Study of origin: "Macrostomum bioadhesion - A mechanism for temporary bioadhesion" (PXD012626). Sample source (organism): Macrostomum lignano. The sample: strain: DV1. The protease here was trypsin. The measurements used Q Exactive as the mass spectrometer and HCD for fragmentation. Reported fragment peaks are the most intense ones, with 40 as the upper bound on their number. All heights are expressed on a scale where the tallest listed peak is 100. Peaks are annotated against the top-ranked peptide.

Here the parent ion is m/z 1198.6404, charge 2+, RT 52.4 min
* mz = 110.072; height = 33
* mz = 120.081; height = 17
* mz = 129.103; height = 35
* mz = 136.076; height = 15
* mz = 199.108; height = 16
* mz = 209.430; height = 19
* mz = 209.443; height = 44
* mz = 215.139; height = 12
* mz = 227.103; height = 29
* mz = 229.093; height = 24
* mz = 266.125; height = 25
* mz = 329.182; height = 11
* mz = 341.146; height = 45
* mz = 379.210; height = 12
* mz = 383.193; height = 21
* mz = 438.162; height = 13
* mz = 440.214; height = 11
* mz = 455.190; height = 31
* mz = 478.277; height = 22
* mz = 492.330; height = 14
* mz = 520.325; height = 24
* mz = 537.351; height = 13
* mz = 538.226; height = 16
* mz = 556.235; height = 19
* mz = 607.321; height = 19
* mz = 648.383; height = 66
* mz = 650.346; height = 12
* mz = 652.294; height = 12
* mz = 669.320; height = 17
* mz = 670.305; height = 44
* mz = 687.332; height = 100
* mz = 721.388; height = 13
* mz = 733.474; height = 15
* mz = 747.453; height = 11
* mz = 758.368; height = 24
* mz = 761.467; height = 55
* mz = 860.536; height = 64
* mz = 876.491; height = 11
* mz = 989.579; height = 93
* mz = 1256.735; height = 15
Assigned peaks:
110.07,immonium H
199.11,EP-CO internal
215.14,y2-H2O
227.10,EP internal
229.09,NN internal
266.13,HQ internal
329.18,y3-H2O
341.15,PEN internal
379.21,HQL internal
383.19,PGLD internal
455.19,PENN internal
478.28,LVHQ internal
492.33,a5
520.33,b5
556.24,PENNT internal
648.38,b6
669.32,y6-H2O
670.31,y6-NH3
687.33,y6
733.47,a7
758.37,y7
761.47,b7
860.54,b8
989.58,b9
1256.74,b12
Plausible peptides: {"IGLVHQLVEPLGPGLDAPENNTL": "probable, 90%"}
Formula: C107H174N28O34
Calculated mass: 2395.2747 Da
Matched intensity: 76%
Bonds covered: 8 of 22
Precursor neutral mass: 2395.266 Da
Peptide ends: one end was not made by the enzyme
Order not fixed by the main ion series: I1-H5, P10-G12, P13-D16, P18-L23